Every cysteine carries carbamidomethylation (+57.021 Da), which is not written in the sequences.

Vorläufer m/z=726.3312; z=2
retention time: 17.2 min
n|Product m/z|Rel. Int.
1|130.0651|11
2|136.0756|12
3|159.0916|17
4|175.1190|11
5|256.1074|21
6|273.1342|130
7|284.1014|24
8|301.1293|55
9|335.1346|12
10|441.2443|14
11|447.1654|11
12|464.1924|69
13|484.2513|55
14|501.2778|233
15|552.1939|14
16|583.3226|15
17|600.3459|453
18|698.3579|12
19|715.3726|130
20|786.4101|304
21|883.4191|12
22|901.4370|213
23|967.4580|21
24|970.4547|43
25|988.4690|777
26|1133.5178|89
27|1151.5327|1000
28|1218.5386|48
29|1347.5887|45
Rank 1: NWYSDADVPASAR
Posterior probability: 99%
Precursor error: +0.1 ppm | Backbone bonds with an ion: 8 of 12
Matched peaks: 1151.5327 y11, 988.4690 y10, 600.3459 y6, 786.4101 y8, 501.2778 y5, 901.4370 y9, 273.1342 a2, 715.3726 y7, 1133.5178 y11-18, 464.1924 b3, 484.2513 y5-17, 301.1293 b2, 970.4547 y10-18, 284.1014 b2-17, 159.0916 immonium W, 583.3226 y6-17, 883.4191 y9-18, 136.0756 immonium Y, 447.1654 b3-17, 175.1190 y1

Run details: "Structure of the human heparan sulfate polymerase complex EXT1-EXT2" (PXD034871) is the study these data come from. The sample derives from Homo sapiens. Purified EXT1-EXT2 complex separated by SDS-PAGE, in-gel trypsin digestion; nanoLC (Reprosil C18, 50 min gradient) coupled to Q Exactive Plus, data-dependent top-10 HCD, positive mode. Conditions of this sample: strain: FreeStyle 293-F; material: purified recombinant protein complex (EXT1-EXT2); genotype: co-expression of N-terminally truncated EXT1 and EXT2 (His-tagged, secreted); extract: in-gel trypsin digest. The proteins were cleaved with trypsin.